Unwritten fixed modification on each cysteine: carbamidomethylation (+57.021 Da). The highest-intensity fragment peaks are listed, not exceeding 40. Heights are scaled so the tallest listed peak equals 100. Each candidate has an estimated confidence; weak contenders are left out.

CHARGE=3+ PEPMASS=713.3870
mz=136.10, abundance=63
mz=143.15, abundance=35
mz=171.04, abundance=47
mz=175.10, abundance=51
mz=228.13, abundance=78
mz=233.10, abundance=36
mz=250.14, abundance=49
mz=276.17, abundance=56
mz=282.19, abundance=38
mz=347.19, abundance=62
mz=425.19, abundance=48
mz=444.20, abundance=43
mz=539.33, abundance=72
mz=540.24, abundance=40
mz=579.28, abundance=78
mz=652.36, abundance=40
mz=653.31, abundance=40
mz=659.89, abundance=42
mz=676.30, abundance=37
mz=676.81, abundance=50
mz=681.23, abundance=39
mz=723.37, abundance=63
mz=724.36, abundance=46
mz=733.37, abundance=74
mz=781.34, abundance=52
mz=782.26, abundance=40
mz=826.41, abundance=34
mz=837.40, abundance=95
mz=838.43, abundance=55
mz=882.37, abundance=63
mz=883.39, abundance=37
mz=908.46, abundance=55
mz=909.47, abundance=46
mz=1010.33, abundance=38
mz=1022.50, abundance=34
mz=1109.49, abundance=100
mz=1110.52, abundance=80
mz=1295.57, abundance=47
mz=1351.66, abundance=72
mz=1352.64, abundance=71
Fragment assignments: y1 at 175.10; y3 at 425.19; y4 at 539.33; y5 at 652.36; y6 at 723.37; y7 at 837.40; y8 at 908.46; y9 at 1022.50; y10 at 1109.49; y13 at 1351.66; y13++ at 676.81; y14++ at 733.37; y17++ at 882.37; b2 at 171.04; b3 at 228.13; a2 at 143.15; y16++ or b9-H2O at 826.41; y7 iso1 at 838.43; y10 iso1 at 1110.52; y13 iso1 at 1352.64
Candidates, best first:
1) VAGFISVLGGQSNANALNHLR (secure, 99%)
Chemical formula: C93H152N30O28 | Calculated monoisotopic mass: 2137.1392 Da | Share of listed intensity explained: 57% | Protein match: NADPH-dependent FMN reductase (Tery_3252, Q10ZF8) | Protein's organism: Trichodesmium erythraeum | Stretches of unproven order: V1-A2, I5-V7, G9-Q11, H19-L20

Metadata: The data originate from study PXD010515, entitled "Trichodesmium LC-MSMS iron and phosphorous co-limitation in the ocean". The origin of the sample is Trichodesmium erythraeum IMS101. Sample details: strain: IMS101. The sample was digested using trypsin. Instrument | Orbitrap Fusion. Fragment m/z values are accurate only to about 0.5.